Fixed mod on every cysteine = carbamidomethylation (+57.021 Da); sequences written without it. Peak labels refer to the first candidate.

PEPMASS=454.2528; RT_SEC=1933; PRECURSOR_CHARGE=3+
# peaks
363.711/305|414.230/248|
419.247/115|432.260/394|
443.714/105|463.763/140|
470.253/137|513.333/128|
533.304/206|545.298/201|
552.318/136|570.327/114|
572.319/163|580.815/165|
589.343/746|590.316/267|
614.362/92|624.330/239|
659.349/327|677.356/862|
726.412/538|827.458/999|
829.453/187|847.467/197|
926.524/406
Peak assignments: y3+ 419.247; y5+ 589.343; y6+ 726.412; y6++ 363.711; y7+ 827.458; y7++ 414.230; y8+ 926.524; y8++ 463.763; y10++ 580.815; y11++ 624.330; b10++ 545.298; y5-NH3+ 572.319
Interpretation: ISAYVTHGIFPR (99%)
PTMs: none; Monoisotopic mass: 1359.7299 Da; Measured neutral mass: 1359.737 Da; Order not fixed by the main ion series: A3-Y4, G8-I9, P11-R12

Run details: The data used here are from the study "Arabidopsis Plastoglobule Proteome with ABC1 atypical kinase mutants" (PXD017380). The sample was sourced from Arabidopsis thaliana. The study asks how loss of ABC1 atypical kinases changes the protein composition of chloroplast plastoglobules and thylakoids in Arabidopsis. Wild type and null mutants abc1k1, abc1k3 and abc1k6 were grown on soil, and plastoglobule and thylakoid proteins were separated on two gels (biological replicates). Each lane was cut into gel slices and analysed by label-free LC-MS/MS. Experimental condition: strain: Col-0; time: 2.5 weeks growth; medium: soil, 16 hour photoperiod. The protease used was trypsin. The mass spectrometer used for acquisition was Q Exactive.